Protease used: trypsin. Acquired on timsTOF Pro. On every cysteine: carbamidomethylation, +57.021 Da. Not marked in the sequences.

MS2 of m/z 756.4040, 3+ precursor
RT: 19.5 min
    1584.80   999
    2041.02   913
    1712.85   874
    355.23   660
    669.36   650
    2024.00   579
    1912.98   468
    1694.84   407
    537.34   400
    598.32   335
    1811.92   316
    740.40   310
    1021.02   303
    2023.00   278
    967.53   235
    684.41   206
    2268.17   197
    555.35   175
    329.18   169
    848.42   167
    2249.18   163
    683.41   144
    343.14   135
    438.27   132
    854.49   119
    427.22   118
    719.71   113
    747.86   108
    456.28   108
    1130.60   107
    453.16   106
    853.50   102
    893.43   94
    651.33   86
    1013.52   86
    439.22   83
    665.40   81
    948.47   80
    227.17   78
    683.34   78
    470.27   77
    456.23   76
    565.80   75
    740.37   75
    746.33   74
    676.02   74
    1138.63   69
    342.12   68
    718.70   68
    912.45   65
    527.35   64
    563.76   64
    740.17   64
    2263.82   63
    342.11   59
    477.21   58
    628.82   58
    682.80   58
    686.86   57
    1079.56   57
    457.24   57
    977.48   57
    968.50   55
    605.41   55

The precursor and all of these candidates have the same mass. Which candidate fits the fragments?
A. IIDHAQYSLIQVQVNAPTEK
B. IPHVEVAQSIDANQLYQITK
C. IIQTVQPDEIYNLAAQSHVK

C, sequence IIQTVQPDEIYNLAAQSHVK. The b and y ions that match come to 3 for A, 0 for B and 20 for C.

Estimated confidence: very strong
Peak annotations:
* 227.17 = b_2
* 329.18 = int. QTV
* 355.23 = b_3
* 438.27 = b_4-H2O
* 456.28 = b_4
* 457.24 = int. QTVQ
* 470.27 = y_4
* 527.35 = a_5
* 537.34 = b_5-H2O
* 555.35 = b_5
* 565.80 = y_10 2+
* 598.32 = y_5
* 665.40 = b_6-H2O
* 669.36 = y_6
* 683.41 = b_6
* 686.86 = y_12 2+
* 740.40 = y_7
* 848.42 = y_15-NH3 2+
* 853.50 = y_8
* 948.47 = y_17-NH3 2+
* 967.53 = y_9
* 1021.02 = y_18 2+
* 1130.60 = y_10
* 1584.80 = y_14
* 1694.84 = y_15-H2O
* 1712.85 = y_15
* 1811.92 = y_16
* 1912.98 = y_17
* 2023.00 = y_18-H2O
* 2024.00 = y_18-NH3
* 2041.02 = y_18